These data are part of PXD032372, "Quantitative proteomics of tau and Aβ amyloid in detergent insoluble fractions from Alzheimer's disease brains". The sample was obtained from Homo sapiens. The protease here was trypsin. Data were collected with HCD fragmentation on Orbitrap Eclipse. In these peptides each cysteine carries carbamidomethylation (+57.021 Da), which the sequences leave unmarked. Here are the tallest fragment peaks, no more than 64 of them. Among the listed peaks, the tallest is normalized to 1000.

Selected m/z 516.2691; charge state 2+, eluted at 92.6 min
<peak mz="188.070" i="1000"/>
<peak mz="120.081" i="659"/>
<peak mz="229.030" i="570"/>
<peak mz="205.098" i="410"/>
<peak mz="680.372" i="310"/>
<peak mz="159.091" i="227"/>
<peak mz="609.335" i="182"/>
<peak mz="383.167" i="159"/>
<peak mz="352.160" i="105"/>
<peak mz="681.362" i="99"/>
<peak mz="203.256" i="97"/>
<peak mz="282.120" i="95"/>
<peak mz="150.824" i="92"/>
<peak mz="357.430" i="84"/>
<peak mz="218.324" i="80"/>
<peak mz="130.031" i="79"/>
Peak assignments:
* 120.081 = imm F
* 205.098 = y1+
* 680.372 = b7+
* 159.091 = imm W
* 609.335 = b6+
* 383.167 = b4+
* 282.120 = b3+
Peptide matches:
#1 SGHTLLAFW, 0.99
Mods: none; Theoretical neutral mass: 1030.5236 Da; Backbone bonds with an ion: 5 of 8; From protein: Protein TANC2 (TANC2, Q9HCD6); Residues: 788-796